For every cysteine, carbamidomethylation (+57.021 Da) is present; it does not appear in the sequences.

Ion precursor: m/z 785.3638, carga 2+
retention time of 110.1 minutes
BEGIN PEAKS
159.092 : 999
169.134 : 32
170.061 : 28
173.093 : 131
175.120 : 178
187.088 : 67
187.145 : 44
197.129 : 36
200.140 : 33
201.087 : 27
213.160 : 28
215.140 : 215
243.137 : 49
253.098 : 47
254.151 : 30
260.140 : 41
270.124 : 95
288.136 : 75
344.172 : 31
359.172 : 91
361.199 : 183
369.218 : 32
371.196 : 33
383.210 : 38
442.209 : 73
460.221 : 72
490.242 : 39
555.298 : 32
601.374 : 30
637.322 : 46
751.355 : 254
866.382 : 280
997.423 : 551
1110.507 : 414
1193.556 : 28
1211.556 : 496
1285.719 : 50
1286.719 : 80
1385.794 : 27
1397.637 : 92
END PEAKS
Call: TAWTLMDNFEWR
Confidence: secure
Modified residues: none
Calculated mass: 1568.7082 Da
Mass error: +3.1 ppm
Explained intensity: 86%
Bond coverage: 9 of 11
Protein match: beta-glucosidase (692627, Q86D78)
Protein positions: 437-448
Species: Bombyx mori
Cleavage: one end was not made by the enzyme
Ion assignments: 159.09 (W immonium), 173.09 (b2), 175.12 (y1), 187.15 (int TL-28), 197.13 (int TL-18), 215.14 (int TL), 260.14 (int WT-28), 270.12 (int WT-18), 288.14 (int WT), 344.17 (y2-17), 359.17 (b3), 361.20 (y2), 442.21 (b4-18), 460.22 (b4), 490.24 (y3), 555.30 (b5-18), 751.36 (y5), 866.38 (y6), 997.42 (y7), 1110.51 (y8), 1211.56 (y9), 1397.64 (y10)

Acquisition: Origin (species): Bombyx mori. Sample conditions: material: whole animal; time: pupa, day 3 post-pupation; stage: pupa. Cleavage enzyme: trypsin. Spectra were recorded on Orbitrap Exploris 480 using HCD fragmentation.